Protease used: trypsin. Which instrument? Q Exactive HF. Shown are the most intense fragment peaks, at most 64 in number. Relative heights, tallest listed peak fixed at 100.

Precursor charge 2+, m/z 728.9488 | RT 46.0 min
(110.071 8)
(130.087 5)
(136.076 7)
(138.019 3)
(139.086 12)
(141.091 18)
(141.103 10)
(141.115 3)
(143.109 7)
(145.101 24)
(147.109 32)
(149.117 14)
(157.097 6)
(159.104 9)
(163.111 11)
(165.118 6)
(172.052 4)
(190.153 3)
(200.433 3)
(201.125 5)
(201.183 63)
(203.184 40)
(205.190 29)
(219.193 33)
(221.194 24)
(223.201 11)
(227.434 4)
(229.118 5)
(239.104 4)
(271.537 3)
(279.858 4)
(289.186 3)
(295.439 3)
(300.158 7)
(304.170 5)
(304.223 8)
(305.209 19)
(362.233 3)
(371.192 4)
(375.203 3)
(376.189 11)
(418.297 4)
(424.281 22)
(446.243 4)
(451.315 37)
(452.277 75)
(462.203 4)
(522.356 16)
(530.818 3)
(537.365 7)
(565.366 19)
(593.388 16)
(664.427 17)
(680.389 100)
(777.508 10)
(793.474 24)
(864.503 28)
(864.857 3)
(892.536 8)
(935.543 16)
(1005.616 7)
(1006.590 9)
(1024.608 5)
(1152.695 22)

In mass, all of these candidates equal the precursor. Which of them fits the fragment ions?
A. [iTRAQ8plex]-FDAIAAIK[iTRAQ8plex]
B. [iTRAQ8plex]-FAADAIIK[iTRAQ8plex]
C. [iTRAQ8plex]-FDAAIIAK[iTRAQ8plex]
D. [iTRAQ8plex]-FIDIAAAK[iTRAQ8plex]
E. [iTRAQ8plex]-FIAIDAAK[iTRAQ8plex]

D: [iTRAQ8plex]-FIDIAAAK[iTRAQ8plex]. How many b and y ions does each candidate match? 4 for A, 4 for B, 6 for C, 14 for D and 10 for E.

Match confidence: almost certain
Fragment annotation: y1 = 451.32; y2 = 522.36; y3 = 593.39; y4 = 664.43; y5 = 777.51; y6 = 892.54; y7 = 1005.62; b1 = 452.28; b2 = 565.37; b3 = 680.39; b4 = 793.47; b5 = 864.50; b6 = 935.54; b7 = 1006.59; a1 = 424.28; a2 = 537.37; int. ID = 229.12; int. DIAA = 371.19; whole tag = 305.21